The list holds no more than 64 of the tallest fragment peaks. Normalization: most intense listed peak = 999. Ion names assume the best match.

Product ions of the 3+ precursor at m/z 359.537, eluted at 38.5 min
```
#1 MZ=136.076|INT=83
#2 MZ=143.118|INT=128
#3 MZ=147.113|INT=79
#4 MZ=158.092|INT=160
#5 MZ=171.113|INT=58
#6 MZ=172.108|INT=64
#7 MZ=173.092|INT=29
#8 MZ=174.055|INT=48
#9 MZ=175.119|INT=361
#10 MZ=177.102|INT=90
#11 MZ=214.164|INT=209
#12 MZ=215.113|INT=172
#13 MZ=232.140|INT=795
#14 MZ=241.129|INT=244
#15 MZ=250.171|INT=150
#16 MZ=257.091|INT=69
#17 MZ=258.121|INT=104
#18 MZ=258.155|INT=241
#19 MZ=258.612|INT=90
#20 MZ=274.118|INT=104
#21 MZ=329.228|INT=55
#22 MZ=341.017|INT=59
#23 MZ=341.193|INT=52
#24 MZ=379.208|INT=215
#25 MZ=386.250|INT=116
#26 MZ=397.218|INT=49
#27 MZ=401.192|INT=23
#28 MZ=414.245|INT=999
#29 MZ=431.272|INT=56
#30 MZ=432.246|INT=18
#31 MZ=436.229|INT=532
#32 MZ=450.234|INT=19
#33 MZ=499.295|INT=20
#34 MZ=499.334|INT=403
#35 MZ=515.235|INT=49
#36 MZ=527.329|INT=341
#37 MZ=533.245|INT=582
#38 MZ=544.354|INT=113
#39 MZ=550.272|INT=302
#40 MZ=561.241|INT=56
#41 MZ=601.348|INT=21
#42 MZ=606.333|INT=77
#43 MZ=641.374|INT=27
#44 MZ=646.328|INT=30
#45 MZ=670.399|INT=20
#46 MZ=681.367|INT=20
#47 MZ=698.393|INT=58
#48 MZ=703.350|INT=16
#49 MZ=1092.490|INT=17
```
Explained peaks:
143.118  internal-GI-28
158.092  y1-17
171.113  internal-GI
175.119  y1
215.113  y2-17
232.140  y2
241.129  b2-17
258.155  b2
329.228  a3
379.208  y3
386.250  a4
397.218  b4-17
414.245  b4
436.229  y4
499.334  a5
527.329  b5
533.245  y5-17
550.272  y5
641.374  b6
646.328  y6-17
670.399  a7
681.367  b7-17
698.393  b7
703.350  y7-17
Call: TRVGINGFGR (prob. 99%)
Modifications: none | Intensity explained: 78% | Bonds covered: 7 of 9 | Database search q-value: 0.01 | Termini: one end was not made by the enzyme | Residues the ladder does not order: T1-R2, V3-G4

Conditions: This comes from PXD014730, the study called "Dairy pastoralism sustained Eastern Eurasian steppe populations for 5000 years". Ancient dental calculus from individuals at archaeological sites in the Eastern Eurasian steppe was analysed by shotgun proteomics to detect dietary milk proteins. The aim was to date the onset of ruminant and horse dairying across about 5000 years. Recorded for this sample: organism: Homo sapiens (ancient); material: dental calculus; extract: demineralized, SP3 protein extraction. Digestion enzyme: trypsin. Which instrument? Q Exactive.